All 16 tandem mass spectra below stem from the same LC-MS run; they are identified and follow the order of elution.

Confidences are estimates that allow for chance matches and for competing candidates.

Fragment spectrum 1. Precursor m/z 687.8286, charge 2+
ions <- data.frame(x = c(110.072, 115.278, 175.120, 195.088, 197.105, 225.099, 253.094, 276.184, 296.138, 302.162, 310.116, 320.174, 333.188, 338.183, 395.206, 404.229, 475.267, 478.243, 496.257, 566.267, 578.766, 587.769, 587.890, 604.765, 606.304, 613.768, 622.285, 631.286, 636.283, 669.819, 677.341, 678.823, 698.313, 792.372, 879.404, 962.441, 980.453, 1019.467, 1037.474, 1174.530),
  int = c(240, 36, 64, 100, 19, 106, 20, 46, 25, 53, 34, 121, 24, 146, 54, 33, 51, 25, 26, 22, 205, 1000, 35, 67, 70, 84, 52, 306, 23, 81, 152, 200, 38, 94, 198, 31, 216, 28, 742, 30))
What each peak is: 110.072 H immonium, 175.120 y1, 195.088 internal HG, 197.105 internal SH-CO, 225.099 internal SH, 296.138 internal HGT, 320.174 b3-H2O, 333.188 y3, 338.183 b3, 395.206 b4, 404.229 y4, 475.267 y5, 478.243 b5-H2O, 496.257 b5, 578.766 y12-H2O++, 587.769 y12++, 606.304 y6, 622.285 y13-H2O++, 631.286 y13++, 677.341 y7, 678.823 precursor-H2O++, 698.313 b7, 792.372 y8, 879.404 y9, 962.441 y10-H2O, 980.453 y10, 1019.467 y11-H2O, 1037.474 y11, 1174.530 y12
ID: ISHGTSDAMAASAR [0.99]

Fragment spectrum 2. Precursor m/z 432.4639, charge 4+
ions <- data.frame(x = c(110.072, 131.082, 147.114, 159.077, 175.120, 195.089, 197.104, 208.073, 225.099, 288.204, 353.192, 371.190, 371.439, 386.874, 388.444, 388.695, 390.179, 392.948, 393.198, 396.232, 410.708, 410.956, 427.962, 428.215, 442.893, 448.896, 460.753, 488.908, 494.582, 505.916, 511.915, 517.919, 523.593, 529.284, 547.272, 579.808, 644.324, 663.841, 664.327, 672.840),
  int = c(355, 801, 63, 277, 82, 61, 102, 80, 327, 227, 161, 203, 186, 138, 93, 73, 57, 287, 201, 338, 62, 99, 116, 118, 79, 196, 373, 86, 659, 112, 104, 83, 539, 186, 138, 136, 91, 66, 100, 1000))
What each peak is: 110.072 H immonium, 131.082 a2, 159.077 b2, 175.120 y1, 195.089 internal HG, 197.104 internal SH-CO, 225.099 internal SH, 288.204 y2, 353.192 y8+++, 371.190 y12++++, 371.439 y12++++ iso1, 386.874 y9+++, 392.948 y13++++, 393.198 y13++++ iso1, 396.232 y6++, 410.708 y14++++, 410.956 y14++++ iso1, 427.962 precursor-H2O++++, 428.215 precursor-H2O++++ iso1, 448.896 y11+++, 460.753 y7++, 494.582 y12+++, 523.593 y13+++, 529.284 y8++, 547.272 y14+++, 579.808 y9++, 644.324 y10++, 663.841 y11-H2O++, 664.327 y11-NH3++, 672.840 y11++
ID: SASHGETHEFRAEIR [0.99]

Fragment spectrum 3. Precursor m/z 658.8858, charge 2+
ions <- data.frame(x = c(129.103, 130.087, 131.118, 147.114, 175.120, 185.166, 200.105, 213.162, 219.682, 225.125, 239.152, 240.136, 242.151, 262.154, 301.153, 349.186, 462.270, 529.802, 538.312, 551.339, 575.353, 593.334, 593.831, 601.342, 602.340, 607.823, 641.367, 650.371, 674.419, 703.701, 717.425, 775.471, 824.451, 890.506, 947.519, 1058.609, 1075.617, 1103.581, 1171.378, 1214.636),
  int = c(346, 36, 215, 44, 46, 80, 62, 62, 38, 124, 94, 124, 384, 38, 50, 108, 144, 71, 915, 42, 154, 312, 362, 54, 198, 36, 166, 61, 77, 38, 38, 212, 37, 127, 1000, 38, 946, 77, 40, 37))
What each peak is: 175.120 y1, 185.166 internal VI-CO, 213.162 internal VI, 225.125 b2-NH3, 242.151 b2, 262.154 y2, 301.153 internal KGD, 349.186 y3, 462.270 y4, 529.802 y10-NH3++, 538.312 y10++, 575.353 y5, 593.334 y11-H2O++, 593.831 y11-NH3++, 602.340 y11++, 650.371 precursor-NH3++, 674.419 y6, 775.471 y7, 890.506 y8, 947.519 y9, 1075.617 y10
ID: IQKGDTVILSSR [0.99]

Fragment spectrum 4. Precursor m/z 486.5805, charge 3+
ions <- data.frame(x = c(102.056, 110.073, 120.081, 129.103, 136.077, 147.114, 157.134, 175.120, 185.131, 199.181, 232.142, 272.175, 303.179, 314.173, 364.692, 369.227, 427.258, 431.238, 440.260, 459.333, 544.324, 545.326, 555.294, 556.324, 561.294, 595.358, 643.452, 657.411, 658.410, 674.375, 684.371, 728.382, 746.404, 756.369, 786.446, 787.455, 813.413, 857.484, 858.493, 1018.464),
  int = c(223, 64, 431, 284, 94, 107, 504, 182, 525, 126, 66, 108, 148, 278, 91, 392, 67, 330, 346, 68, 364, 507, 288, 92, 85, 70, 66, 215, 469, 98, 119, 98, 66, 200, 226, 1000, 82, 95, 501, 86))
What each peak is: 110.073 H immonium, 120.081 F immonium, 136.077 Y immonium, 175.120 y1, 199.181 a2, 272.175 y2, 369.227 y3, 440.260 y4, 555.294 y5, 756.369 b7, 1018.464 b9
ID: ILDHGGYFDAPPR [0.99]
Likely co-fragmented peptide: LAELLQAGR, charge 2, m/z 485.79; its peaks: 185.131 b2, 232.142 y2, 303.179 y3, 314.173 b3, 427.258 b4, 431.238 y4, 544.324 y5, 657.411 y6, 786.446 y7, 857.484 y8

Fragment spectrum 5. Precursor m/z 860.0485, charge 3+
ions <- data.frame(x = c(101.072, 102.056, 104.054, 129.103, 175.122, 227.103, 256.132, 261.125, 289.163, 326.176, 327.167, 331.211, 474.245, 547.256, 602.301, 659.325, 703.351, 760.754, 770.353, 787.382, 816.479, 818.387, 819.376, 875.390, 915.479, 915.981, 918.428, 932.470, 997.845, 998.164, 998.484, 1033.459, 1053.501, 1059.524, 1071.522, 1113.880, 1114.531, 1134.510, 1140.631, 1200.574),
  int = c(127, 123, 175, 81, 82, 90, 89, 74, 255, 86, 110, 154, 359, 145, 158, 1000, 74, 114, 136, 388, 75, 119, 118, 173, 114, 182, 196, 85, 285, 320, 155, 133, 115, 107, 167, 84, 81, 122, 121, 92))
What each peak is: 101.072 Q immonium, 102.056 E immonium, 104.054 M immonium, 175.122 y1, 256.132 b3, 289.163 y3, 326.176 internal PVE, 327.167 b4, 474.245 y5, 547.256 b6, 602.301 y6, 659.325 y7, 703.351 b8, 770.353 y8-NH3, 787.382 y8, 818.387 b9, 875.390 b10, 918.428 y9, 1033.459 y10, 1053.501 b12-H2O, 1071.522 b12, 1134.510 y11, 1200.574 b13
ID: TGPAGYGVDGPVEEDTDMQGQGQGGR [0.99]

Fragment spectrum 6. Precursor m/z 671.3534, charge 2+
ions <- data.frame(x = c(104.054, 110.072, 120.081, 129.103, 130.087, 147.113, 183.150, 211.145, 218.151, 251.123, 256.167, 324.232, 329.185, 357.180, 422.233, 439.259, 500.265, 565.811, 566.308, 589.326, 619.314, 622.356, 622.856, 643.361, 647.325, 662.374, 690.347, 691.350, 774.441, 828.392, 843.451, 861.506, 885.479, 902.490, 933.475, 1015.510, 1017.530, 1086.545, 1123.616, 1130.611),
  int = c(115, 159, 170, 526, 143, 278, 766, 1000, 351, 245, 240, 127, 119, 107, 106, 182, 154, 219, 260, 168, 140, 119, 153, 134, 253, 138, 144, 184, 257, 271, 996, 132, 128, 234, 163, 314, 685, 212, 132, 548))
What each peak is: 120.081 F immonium, 256.167 b3, 357.180 internal LAGD, 422.233 y8++, 500.265 y5, 647.325 y6, 843.451 y8, 1015.510 y10, 1086.545 y11
ID: AALAGDPVFGPNGR [0.90]

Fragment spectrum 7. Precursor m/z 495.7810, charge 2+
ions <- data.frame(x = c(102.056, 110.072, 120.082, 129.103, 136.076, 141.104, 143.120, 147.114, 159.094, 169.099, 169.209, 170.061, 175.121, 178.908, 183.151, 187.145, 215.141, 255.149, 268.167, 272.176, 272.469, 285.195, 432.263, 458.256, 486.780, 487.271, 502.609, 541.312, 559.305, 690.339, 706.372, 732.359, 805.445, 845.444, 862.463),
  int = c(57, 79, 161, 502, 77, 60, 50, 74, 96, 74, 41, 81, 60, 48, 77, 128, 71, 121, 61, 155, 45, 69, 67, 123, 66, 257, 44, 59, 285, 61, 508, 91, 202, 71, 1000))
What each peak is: 120.082 F immonium, 159.094 W immonium, 169.099 b2-NH3, 175.121 y1, 255.149 y2-NH3, 268.167 b3-NH3, 272.176 y2, 285.195 b3, 432.263 b4, 458.256 y3, 486.780 precursor-H2O++, 487.271 precursor-NH3++, 559.305 y4, 706.372 y5, 805.445 y6, 845.444 y7-NH3, 862.463 y7
ID: KGVFTWPR [0.99]

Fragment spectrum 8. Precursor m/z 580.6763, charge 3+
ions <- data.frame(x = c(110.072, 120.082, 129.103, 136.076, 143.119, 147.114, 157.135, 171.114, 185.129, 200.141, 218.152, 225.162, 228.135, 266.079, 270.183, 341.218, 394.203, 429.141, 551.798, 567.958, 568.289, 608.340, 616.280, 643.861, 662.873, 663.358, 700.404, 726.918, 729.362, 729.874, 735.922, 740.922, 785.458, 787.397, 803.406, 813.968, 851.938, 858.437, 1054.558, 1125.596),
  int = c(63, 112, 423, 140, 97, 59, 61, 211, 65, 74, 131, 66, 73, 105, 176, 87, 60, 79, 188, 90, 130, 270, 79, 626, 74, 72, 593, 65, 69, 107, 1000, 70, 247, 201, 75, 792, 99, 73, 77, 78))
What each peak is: 129.103 y1-H2O, 143.119 a2, 147.114 y1, 157.135 internal AL-CO, 171.114 b2, 185.129 internal AL, 200.141 y2-H2O, 218.152 y2, 228.135 internal GVA, 270.183 b3, 341.218 b4, 551.798 y10++, 608.340 y11++, 643.861 y12++, 700.404 y13++, 726.918 y14-H2O++, 735.922 y14++, 785.458 y15++, 813.968 y16++
ID: LGVALALGRDVEEAKAK [0.99]

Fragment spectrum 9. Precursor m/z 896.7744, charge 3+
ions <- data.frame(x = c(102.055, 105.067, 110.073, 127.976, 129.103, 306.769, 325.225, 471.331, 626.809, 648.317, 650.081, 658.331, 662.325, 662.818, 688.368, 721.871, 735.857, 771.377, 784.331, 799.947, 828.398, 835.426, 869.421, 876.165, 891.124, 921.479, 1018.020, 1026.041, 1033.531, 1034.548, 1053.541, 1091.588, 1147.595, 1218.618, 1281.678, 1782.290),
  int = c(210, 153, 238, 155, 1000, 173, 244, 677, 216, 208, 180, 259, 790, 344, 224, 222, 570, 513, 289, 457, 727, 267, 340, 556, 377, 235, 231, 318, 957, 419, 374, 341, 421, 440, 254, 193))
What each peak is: 102.055 E immonium, 110.073 H immonium, 626.809 b10++, 658.331 b5, 662.325 b11++, 688.368 y6, 735.857 b12++, 771.377 b13++, 828.398 b14++, 835.426 y7, 1033.531 y9, 1147.595 y10, 1218.618 y11
ID: REDEKHVTEQAFANPTFVEDVAR [0.90]

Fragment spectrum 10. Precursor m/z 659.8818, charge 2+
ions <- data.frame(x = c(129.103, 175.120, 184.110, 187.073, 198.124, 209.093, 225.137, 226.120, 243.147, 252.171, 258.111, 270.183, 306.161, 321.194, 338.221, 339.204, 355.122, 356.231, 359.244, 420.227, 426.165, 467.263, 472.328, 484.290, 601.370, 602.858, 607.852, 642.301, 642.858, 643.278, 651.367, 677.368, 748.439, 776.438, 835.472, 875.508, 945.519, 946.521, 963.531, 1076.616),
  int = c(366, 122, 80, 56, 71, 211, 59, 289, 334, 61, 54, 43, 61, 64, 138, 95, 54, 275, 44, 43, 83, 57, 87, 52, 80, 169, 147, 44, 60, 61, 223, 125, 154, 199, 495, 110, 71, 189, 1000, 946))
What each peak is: 175.120 y1, 225.137 b2-H2O, 226.120 b2-NH3, 243.147 b2, 338.221 b3-H2O, 339.204 b3-NH3, 356.231 b3, 359.244 y3, 467.263 b4-NH3, 472.328 y4, 484.290 b4, 601.370 y5, 602.858 y10++, 651.367 precursor-NH3++, 748.439 y6, 835.472 y7, 945.519 y8-H2O, 963.531 y8, 1076.616 y9
ID: NKLQSFELALR [0.99]
Likely co-fragmented peptide: EGGEAVVSAVAAMK, charge 2, m/z 659.84; its peaks: 187.073 b2, 420.227 y4, 677.368 y7, 776.438 y8, 875.508 y9

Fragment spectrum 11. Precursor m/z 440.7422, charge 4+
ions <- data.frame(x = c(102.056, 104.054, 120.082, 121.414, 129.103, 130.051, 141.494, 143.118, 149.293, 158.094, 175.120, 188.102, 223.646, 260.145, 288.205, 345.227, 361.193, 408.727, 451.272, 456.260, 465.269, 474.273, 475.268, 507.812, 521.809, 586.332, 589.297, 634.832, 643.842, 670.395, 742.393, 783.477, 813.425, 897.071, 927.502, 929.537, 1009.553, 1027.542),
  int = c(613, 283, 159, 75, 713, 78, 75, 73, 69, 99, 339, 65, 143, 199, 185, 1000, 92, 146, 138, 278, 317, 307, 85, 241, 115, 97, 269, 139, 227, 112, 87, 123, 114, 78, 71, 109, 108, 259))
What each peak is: 102.056 E immonium, 104.054 M immonium, 158.094 y1-NH3, 175.120 y1, 260.145 b2, 288.205 y2, 345.227 y3, 361.193 b3, 408.727 b7++, 456.260 y4-H2O, 465.269 b8++, 474.273 b4, 521.809 b9++, 586.332 b10++, 589.297 y5, 643.842 b11++, 742.393 y13-NH3++, 929.537 b8
ID: MKTIADRLIEDEGLR [0.98]

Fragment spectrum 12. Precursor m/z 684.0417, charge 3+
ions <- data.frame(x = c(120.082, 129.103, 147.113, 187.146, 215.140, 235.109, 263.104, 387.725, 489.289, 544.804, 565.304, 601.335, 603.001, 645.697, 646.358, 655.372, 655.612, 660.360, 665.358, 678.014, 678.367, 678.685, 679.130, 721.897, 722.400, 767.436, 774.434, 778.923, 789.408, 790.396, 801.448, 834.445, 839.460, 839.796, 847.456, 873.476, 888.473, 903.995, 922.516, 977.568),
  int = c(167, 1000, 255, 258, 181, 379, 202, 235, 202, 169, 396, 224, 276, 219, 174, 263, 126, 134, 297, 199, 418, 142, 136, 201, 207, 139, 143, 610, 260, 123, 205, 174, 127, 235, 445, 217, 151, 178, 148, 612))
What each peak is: 120.082 F immonium, 387.725 y7++, 565.304 y16+++, 601.335 y12++, 603.001 y17+++, 645.697 y18+++, 665.358 y13++, 678.367 precursor-NH3+++, 721.897 y14++, 722.400 y14++ iso1, 774.434 y7, 778.923 y15++, 847.456 y16++, 903.995 y17++
ID: DKLHNLQAAVADFAGRPAR [0.90]

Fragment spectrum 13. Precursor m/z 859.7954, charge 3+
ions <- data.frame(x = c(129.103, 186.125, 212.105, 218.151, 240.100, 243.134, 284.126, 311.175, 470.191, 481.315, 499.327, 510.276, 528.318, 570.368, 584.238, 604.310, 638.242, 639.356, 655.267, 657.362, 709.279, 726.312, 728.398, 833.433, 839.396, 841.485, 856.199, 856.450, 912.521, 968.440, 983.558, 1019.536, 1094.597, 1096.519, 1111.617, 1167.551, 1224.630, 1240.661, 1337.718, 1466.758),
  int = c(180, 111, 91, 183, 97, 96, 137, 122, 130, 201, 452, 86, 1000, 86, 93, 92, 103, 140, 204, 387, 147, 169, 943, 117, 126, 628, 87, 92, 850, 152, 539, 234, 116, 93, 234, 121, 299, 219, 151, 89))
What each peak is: 129.103 y1-H2O, 186.125 b2, 212.105 internal PN, 218.151 y2, 243.134 internal LE, 284.126 internal PAD, 311.175 internal PNV, 470.191 internal PADAD, 481.315 b5-H2O, 499.327 b5, 528.318 y5, 584.238 internal PADADN, 604.310 b13-NH3++, 639.356 y6-H2O, 657.362 y6, 728.398 y7, 833.433 b17++, 841.485 y8, 912.521 y9, 983.558 y10, 1094.597 y11-NH3, 1111.617 y11, 1224.630 b13, 1240.661 y12, 1337.718 b14, 1466.758 b15
ID: GKLTVPADADNAALEQAALAEPNVAK [0.90]

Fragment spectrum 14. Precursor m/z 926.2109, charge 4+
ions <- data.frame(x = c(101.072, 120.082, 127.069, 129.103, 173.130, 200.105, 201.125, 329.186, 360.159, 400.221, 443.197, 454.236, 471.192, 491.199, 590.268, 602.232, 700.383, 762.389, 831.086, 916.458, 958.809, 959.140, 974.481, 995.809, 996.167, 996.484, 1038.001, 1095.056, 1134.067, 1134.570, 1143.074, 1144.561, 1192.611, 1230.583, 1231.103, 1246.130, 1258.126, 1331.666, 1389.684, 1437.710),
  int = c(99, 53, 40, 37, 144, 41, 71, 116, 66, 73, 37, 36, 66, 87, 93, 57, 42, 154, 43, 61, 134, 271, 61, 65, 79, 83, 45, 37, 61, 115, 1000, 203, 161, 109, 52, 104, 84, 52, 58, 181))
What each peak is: 101.072 Q immonium, 120.082 F immonium, 173.130 a2, 200.105 internal QA, 201.125 b2, 329.186 b3, 360.159 internal PDF, 400.221 b4, 454.236 internal PLQD, 491.199 internal PDFM, 590.268 internal PDFMV, 700.383 y11++, 762.389 y19+++, 916.458 y15++, 958.809 y24+++, 959.140 y24+++ iso1, 1038.001 y17++, 1134.067 y19-H2O++, 1134.570 y19-NH3++, 1143.074 y19++, 1192.611 y20++, 1258.126 y21++, 1331.666 y22++, 1437.710 y24++
ID: SIQAEGIEPDFMVPLQDTESDRDKLSVNHQFR [0.90]

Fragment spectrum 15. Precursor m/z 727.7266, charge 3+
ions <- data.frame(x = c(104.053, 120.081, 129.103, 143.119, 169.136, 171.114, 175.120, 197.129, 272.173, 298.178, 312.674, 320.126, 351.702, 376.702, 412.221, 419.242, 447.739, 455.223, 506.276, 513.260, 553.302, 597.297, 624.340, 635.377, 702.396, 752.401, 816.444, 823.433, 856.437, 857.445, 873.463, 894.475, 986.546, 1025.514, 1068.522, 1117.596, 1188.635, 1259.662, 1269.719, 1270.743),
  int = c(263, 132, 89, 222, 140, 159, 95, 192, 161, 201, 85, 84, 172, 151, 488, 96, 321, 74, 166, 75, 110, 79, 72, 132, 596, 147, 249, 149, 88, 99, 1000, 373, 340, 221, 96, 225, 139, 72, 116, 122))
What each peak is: 104.053 M immonium, 120.081 F immonium, 143.119 a2, 169.136 internal VP-CO, 171.114 b2, 175.120 y1, 197.129 internal VP, 272.173 y2, 298.178 internal PVT, 351.702 y6++, 419.242 y3, 506.276 y4, 553.302 internal PVTPSA, 702.396 y6, 816.444 y7, 856.437 y8-NH3, 857.445 y17++, 873.463 y8, 986.546 y9, 1117.596 y10, 1188.635 y11, 1259.662 y12
ID: AVPVTPSAAQAAMIGNPVSFPR [0.99]

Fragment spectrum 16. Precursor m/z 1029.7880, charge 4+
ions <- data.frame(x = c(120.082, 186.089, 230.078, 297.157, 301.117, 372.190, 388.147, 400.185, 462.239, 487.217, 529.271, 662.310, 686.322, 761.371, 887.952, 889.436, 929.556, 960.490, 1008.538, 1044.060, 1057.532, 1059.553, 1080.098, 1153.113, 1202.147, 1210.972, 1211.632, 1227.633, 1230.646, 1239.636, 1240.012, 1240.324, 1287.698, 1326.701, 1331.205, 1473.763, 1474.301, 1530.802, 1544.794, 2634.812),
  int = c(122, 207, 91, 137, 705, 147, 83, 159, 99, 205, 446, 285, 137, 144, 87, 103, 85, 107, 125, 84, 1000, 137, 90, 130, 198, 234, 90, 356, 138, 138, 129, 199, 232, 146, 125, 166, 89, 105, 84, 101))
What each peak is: 120.082 F immonium, 186.089 b2, 230.078 internal ND, 297.157 internal PAQ, 301.117 b3, 372.190 y7-H2O++, 400.185 b4, 462.239 y4, 487.217 b5, 529.271 y10++, 662.310 y6, 761.371 y7, 889.436 y8, 960.490 y9, 1057.532 y10, 1227.633 y12, 1239.636 y34+++, 1326.701 y13, 1473.763 y14, 1544.794 y15
ID: ANDVSPGEFEADFRQQLLLEKLAAFVGLPAQVAESEAR [0.90]

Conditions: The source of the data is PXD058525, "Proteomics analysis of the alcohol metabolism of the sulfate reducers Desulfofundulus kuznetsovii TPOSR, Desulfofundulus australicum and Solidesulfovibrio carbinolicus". Label-free proteomics of sulfate-reducing bacteria grown on different alcohols as electron donors, with lactate as a non-alcohol control, to identify the alcohol dehydrogenases and aldehyde oxidoreductases used. Desulfofundulus kuznetsovii TPOSR was grown on methanol, ethanol, propanediols, butanol, pentanol and heptanol, with and without cobalt and vitamin B12. Desulfofundulus australicum and Solidesulfovibrio carbinolicus were grown on methanol, ethanol and lactate, in biological triplicates. Experimental condition: material: cells; genotype: wild type; treatment: electron donor: ethanol; dose: 20 mM; medium: sulfate basal medium with cobalt and vitamin B12; time: mid-exponential phase. Proteins were proteolysed with trypsin. Instrument: Orbitrap Exploris 480; fragmentation: HCD.